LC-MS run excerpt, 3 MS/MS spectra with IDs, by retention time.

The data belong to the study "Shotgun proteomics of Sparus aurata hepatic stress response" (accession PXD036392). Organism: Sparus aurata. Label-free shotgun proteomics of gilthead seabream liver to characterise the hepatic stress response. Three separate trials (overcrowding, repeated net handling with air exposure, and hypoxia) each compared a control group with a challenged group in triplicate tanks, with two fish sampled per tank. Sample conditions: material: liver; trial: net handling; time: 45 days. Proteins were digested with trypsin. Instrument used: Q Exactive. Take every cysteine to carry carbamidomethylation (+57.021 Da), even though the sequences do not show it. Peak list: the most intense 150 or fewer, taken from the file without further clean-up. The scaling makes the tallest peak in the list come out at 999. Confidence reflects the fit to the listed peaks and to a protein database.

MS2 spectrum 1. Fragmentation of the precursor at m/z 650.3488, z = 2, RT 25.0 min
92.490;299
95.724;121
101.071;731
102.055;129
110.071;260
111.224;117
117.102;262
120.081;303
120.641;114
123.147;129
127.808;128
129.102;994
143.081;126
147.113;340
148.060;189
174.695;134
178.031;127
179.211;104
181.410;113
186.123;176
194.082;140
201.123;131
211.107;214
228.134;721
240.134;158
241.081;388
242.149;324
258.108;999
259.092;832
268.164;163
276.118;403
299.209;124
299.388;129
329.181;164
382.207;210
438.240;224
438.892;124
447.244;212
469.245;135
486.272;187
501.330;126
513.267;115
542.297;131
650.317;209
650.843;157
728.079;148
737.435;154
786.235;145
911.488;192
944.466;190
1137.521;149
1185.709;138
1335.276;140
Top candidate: VQKPVANSSLQE
Certainty: near certain
Identified fragments: [(148.060, "y1"), (276.118, "y2"), (944.466, "y9"), (228.134, "b2"), (737.435, "b7"), (911.488, "b9"), (258.108, "y2-H2O"), (259.092, "y2-NH3"), (211.107, "b2-NH3"), (447.244, "b9-H2O²⁺"), (268.164, "int(PVA)"), (329.181, "int(SLQ)"), (382.207, "int(PVAN)"), (101.071, "Imm-Q"), (102.055, "Imm-E")]

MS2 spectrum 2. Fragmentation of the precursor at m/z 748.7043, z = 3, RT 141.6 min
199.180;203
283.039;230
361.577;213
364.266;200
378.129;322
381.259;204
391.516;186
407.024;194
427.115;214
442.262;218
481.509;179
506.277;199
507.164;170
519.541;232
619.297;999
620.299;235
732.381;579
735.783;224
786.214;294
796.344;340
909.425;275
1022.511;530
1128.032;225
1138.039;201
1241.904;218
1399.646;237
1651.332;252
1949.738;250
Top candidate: LEVHDSDLLFDDLLGVCQR
Certainty: very likely
Identified fragments: [(619.297, "y5"), (732.381, "y6"), (796.344, "b7"), (909.425, "b8"), (1022.511, "b9"), (1399.646, "b12"), (378.129, "int(FDD)"), (620.299, "y5 13C")]

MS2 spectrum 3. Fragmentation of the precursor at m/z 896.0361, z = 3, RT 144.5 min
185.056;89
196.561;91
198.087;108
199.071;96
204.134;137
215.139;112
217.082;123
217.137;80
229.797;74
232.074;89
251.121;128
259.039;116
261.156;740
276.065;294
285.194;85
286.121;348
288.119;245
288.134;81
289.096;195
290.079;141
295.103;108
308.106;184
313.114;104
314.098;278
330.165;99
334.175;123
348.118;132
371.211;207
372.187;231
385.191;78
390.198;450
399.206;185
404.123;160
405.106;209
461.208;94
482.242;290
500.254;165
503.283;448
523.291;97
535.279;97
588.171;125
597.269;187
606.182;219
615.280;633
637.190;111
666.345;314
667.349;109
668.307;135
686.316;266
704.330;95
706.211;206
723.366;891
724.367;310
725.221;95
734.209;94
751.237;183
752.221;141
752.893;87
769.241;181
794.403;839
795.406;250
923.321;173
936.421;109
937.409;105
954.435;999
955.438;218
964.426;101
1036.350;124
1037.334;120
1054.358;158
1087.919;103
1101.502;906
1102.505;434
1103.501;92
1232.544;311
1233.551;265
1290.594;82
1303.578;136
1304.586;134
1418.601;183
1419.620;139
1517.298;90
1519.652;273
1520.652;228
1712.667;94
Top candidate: DCENSYPGMITDAMFCAGYLEGGK
Certainty: near certain
Identified fragments: [(204.134, "y2"), (261.156, "y3"), (390.198, "y4"), (503.283, "y5"), (666.345, "y6"), (723.366, "y7"), (794.403, "y8"), (954.435, "y9"), (1101.502, "y10"), (1232.544, "y11"), (1303.578, "y12"), (1418.601, "y13"), (1519.652, "y14"), (276.065, "b2"), (405.106, "b3"), (606.182, "b5"), (769.241, "b6"), (923.321, "b8"), (1054.358, "b9"), (372.187, "y4-H2O"), (936.421, "y9-H2O"), (937.409, "y9-NH3"), (588.171, "b5-H2O"), (751.237, "b6-H2O"), (752.221, "b6-NH3"), (1036.350, "b9-H2O"), (1037.334, "b9-NH3"), (199.071, "int(TD-H2O)"), (215.139, "int(IT)"), (217.082, "int(TD)"), (232.074, "int(CA)"), (286.121, "int(PGM)"), (288.119, "int(TDA)"), (289.096, "int(CAG)"), (290.079, "int(CE)"), (308.106, "int(FC)"), (330.165, "int(ITD)"), (334.175, "int(GYL)"), (399.206, "int(PGMI)"), (404.123, "int(CEN)"), (461.208, "int(MITD)"), (500.254, "int(PGMIT)"), (615.280, "int(PGMITD)"), (667.349, "y6 13C"), (724.367, "y7 13C"), (795.406, "y8 13C"), (955.438, "y9 13C"), (1102.505, "y10 13C"), (1103.501, "y10 13C2"), (1233.551, "y11 13C"), (1304.586, "y12 13C"), (1520.652, "y14 13C")]